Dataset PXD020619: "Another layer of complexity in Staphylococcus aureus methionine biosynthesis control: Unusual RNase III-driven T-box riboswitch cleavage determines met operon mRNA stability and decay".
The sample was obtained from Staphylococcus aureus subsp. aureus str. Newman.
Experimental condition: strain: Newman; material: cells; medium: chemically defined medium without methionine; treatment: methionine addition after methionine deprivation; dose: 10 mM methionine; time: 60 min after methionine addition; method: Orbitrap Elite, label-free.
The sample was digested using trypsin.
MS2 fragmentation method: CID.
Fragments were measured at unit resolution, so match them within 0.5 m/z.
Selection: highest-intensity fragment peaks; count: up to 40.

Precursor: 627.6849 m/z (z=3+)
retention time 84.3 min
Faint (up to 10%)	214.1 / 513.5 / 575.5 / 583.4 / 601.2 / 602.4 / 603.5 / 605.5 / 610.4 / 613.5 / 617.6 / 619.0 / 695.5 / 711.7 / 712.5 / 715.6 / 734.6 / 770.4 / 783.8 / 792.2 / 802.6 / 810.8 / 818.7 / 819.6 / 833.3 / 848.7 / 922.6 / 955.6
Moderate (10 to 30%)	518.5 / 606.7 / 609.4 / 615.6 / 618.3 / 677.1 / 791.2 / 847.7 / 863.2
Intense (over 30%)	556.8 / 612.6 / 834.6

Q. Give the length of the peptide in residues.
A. 18 residues long.

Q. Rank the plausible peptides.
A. [Carbamidomethyl]-VGPFAQLRPGAQLGADVK
Confidence in the match: 85%
Not ruled out: something unlisted, 15%

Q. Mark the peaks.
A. y6 (602.4), y10 (955.6), y12^2 +LR (612.6), y13^2 +Q (677.1), y16^2 +PFA (834.6), y17^2 +G (863.2), b2 +[Carbamidomethyl]-VG (214.1), b7 (770.4), b16^2 (818.7), y15-H2O^3 (518.5), y11^2 or y16^3 (556.8)